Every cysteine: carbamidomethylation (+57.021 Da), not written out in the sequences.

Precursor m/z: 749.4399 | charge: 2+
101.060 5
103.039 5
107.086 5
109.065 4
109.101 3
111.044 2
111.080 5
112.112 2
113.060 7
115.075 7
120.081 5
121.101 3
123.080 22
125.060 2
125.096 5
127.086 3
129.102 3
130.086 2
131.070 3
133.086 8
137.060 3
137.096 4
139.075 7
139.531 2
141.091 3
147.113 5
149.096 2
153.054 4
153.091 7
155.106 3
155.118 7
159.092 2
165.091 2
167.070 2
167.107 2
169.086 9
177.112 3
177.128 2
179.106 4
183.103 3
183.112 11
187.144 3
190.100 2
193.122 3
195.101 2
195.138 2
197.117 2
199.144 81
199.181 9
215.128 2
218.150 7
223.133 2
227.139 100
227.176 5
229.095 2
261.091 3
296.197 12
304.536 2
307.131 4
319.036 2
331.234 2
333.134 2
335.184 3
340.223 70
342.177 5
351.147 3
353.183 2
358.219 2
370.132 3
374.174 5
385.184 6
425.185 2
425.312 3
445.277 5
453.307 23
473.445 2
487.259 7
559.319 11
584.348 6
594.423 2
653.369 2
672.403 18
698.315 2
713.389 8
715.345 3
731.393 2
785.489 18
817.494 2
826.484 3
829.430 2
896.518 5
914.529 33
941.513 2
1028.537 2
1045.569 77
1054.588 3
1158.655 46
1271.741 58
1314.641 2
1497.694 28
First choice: [Delta:H(2)C(2)]-TVLIMELINNIAK (highly likely, 85%)
Mods: an acetaldehyde adduct on the N-terminus
Share of listed intensity explained: 69%
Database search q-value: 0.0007
Precursor neutral mass: 1496.865 Da
Annotated peaks: 129.10 y1-H2O, 130.09 y1-NH3, 147.11 y1, 199.14 a2, 199.18 LI-CO internal, 218.15 y2, 227.14 b2, 227.18 LI internal, 229.10 NN internal, 261.09 ME internal, 331.23 y3, 340.22 b3, 342.18 INN internal, 358.22 LIM internal, 374.17 IME internal, 425.31 a4, 445.28 y4, 453.31 b4, 487.26 LIME internal, 559.32 y5, 584.35 b5, 672.40 y6, 713.39 b6, 785.49 y7, 896.52 y8-H2O, 914.53 y8, 1028.54 y9-NH3, 1045.57 y9, 1158.66 y10, 1271.74 y11

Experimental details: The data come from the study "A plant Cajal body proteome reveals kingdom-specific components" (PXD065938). Source organism: Nicotiana benthamiana. Recorded for this sample: material: leaf nuclear fractions and isolated Cajal bodies; extract: fluorescence-activated sorted nuclei and particles, crosslink reversed; method: label-free, Orbitrap Exploris 480, top20 HCD; pooled peak list. Enzyme: trypsin. Fragments with a clear isotope pattern were recalculated as singly charged ions.